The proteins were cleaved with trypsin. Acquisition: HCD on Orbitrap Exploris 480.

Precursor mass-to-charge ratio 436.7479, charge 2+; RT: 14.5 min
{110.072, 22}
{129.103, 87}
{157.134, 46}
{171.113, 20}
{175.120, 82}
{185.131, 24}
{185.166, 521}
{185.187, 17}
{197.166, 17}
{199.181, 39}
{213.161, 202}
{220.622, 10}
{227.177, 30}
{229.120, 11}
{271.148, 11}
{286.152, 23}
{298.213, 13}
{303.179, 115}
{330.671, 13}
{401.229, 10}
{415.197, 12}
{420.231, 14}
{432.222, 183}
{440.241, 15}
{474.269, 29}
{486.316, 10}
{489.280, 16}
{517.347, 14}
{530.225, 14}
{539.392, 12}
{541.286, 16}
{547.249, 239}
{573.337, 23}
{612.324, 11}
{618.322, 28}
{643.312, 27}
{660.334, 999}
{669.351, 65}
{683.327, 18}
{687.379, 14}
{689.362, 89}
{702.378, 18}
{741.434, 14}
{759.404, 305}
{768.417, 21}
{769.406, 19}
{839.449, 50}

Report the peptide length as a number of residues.
Length: 7 residues.

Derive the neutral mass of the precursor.
The neutral mass is 871.481 Da, from (m/z − 1.00728) × 2.

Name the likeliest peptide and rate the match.
* IVIDEQR (high, 99%)

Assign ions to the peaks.
660.33 [y5], 185.17 [a2], 759.40 [y6], 547.25 [y4], 213.16 [b2], 432.22 [y3], 303.18 [y2], 175.12 [y1], 643.31 [y5-NH3], 286.15 [y2-NH3], 530.23 [y4-NH3], 330.67 [y5^2+], 415.20 [y3-NH3], 229.12 [int ID]

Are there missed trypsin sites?
No missed cleavages.

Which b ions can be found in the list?
b2.